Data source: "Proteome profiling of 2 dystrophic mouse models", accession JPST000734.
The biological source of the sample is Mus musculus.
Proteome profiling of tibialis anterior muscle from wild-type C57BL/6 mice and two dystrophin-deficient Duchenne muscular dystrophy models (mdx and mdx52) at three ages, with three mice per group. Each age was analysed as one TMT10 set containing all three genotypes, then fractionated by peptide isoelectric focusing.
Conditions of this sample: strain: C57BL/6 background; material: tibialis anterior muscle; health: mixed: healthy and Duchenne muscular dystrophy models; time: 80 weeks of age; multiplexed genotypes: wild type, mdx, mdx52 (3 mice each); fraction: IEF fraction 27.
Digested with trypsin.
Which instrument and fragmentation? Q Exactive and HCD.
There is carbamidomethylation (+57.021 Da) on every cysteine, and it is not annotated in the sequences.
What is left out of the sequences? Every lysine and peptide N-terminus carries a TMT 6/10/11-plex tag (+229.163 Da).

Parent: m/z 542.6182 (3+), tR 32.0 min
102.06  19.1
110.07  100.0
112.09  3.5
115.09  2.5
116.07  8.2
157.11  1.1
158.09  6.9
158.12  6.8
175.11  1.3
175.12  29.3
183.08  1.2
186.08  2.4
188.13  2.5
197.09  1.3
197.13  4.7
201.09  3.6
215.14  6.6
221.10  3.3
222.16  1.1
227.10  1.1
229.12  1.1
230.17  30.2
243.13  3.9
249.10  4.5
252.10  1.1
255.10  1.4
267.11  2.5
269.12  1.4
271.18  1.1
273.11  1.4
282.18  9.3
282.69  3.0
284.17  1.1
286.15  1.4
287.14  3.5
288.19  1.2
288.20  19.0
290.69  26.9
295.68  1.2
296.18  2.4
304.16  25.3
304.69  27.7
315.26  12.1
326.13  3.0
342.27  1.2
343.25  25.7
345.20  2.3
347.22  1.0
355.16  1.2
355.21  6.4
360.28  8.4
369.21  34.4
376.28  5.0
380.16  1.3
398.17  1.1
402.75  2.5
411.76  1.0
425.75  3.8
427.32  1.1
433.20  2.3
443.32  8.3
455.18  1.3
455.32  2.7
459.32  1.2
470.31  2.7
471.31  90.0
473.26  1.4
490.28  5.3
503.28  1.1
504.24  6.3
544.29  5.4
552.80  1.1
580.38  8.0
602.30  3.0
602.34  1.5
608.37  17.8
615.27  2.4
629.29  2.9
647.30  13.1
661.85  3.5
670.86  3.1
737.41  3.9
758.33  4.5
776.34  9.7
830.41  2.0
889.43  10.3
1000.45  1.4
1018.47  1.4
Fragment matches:
y1 +R	175.12
y2 +E	304.16
y3 +E	433.20
y4 +A	504.24
y5 +E(me)	647.30
y6 +E	776.34
y7 +L	889.43
y8 +E	1018.47
b1 +I	343.25
b2 +Q	471.31
b3 +H	608.37
b3²⁺	304.69
b4 +E	737.41
b4²⁺	369.21
b5²⁺ +L	425.75
b6²⁺ +E	490.28
y1-H2O	157.11
y1-NH3	158.09
y2-H2O	286.15
y2-NH3	287.14
y5-H2O	629.29
y6-H2O	758.33
y8-H2O	1000.45
b3-H2O²⁺	295.68
b3-NH3²⁺	296.18
b7-H2O²⁺	552.80
a1	315.26
a2	443.32
a3	580.38
int. AE-H2O	183.08
int. AE	201.09
int. EL-CO	215.14
int. EL	243.13
int. HE-H2O	249.10
int. EE(me)-H2O	255.10
int. HE	267.11
int. EE(me)	273.11
imm(E)	102.06
imm(H)	110.07
imm(R-NH3)	112.09
tag ion	230.17
Best candidate: IQHELEE(me)AEER
Estimated probability: 45%
Could also be: LQHELEE(me)AEER 45%
These differ only by I and L, which have the same mass.
Precursor neutral mass: 1624.833 Da